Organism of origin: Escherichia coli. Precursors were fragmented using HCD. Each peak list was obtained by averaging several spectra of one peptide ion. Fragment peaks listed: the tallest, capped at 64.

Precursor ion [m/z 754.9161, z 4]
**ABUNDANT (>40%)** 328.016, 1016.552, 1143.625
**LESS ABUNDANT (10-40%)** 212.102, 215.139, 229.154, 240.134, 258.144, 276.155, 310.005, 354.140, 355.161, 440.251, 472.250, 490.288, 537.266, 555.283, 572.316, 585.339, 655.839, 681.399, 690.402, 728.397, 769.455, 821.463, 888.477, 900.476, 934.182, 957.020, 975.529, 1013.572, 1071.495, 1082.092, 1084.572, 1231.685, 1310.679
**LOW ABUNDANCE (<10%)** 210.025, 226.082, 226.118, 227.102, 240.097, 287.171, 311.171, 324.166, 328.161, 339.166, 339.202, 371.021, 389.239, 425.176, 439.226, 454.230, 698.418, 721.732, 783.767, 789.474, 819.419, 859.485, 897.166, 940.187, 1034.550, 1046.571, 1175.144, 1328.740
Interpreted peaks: [(276.155, "y2"), (389.239, "y3"), (490.288, "y4"), (690.402, "y6"), (789.474, "y7"), (975.529, "y9"), (1046.571, "y10"), (1143.625, "y11"), (572.316, "y11(2+)"), (1328.740, "y13"), (900.476, "y17(2+)"), (957.020, "y18(2+)"), (1013.572, "y19(2+)"), (1082.092, "y20(2+)"), (721.732, "y20(3+)"), (1175.144, "y22(2+)"), (783.767, "y22(3+)"), (1231.685, "y23(2+)"), (821.463, "y23(3+)"), (897.166, "y25(3+)"), (328.161, "b3"), (555.283, "b5"), (258.144, "y2-H2O"), (425.176, "b4-NH3"), (215.139, "int. TL"), (240.134, "int. PAA"), (287.171, "int. TGK"), (324.166, "int. SVH"), (355.161, "int. PAAD"), (454.230, "int. PAADV")]
Leading candidate: AQQNILSVHILNQQTGKPAADVTVTLEK
Confidence in the match: very high, 99%
Cleavages seen: 16 of 27; Taxon: Escherichia coli; Stretches of unproven order: A1-Q3, N4-I5, S7-V8, N12-T15, G16-K17, A20-D21, T23-V24, E27-K28